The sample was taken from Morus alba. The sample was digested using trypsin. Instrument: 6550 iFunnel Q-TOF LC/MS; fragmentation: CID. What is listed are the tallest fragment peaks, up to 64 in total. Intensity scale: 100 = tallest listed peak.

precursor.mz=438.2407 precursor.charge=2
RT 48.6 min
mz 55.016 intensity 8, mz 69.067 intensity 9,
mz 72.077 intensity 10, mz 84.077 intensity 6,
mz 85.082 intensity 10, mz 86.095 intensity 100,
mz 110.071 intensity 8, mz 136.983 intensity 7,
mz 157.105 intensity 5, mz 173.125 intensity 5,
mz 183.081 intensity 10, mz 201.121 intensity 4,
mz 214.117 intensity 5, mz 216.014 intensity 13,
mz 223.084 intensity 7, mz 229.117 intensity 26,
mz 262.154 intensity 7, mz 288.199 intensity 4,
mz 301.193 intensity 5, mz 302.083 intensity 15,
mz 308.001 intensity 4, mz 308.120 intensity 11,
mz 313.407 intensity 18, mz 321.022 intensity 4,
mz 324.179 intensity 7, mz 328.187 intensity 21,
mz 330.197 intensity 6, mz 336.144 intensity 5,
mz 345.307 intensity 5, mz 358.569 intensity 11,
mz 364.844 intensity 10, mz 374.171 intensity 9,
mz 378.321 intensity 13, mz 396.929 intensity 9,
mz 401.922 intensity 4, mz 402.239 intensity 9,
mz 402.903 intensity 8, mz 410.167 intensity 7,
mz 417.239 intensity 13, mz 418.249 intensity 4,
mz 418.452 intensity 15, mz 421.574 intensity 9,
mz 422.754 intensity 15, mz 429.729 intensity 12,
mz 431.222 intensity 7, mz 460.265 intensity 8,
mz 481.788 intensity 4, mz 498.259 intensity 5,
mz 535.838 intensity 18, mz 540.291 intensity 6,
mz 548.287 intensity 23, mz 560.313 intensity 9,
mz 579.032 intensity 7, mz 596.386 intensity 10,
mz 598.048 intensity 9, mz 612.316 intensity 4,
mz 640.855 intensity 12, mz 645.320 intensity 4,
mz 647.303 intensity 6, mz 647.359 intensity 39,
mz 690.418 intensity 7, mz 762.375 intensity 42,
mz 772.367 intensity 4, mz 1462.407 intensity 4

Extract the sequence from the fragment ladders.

The uncharged mass of the precursor at m/z 438.2407 (2+) is 874.467 Da.

From the C-terminus, the y series, with water plus one proton (19.018) as its origin:
y2 288.199: +269.181 = a gap consistent with L/I + R
y3 417.239: +129.040 = E
y4 548.287: +131.048 = M
y5 647.359: +99.072 = V
y6 762.375: +115.016 = D
Difference between MH+ and the last y ion: 113.10 = L/I

b series | from N-terminus | start H+ (1.007):
b2 229.117: +228.110 = a gap consistent with D + L/I, or E + V, or M + P
b3 328.187: +99.070 = V

That gives LDVME[269.181]; these steps do not settle the rest. Each L may be isoleucine.

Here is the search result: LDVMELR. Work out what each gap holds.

- LR: calculated 269.185, observed 269.181
The peptide's calculated mass is 874.458 Da.

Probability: 90%
Interpreted peaks:
y_2	288.199
y_3	417.239
y_4	548.287
y_5	647.359
y_5++	324.179
y_6	762.375
b_2	229.117
b_3	328.187
a_2	201.121
precursor-NH3++	429.729
int. MEL	374.171
imm(L/I)	86.095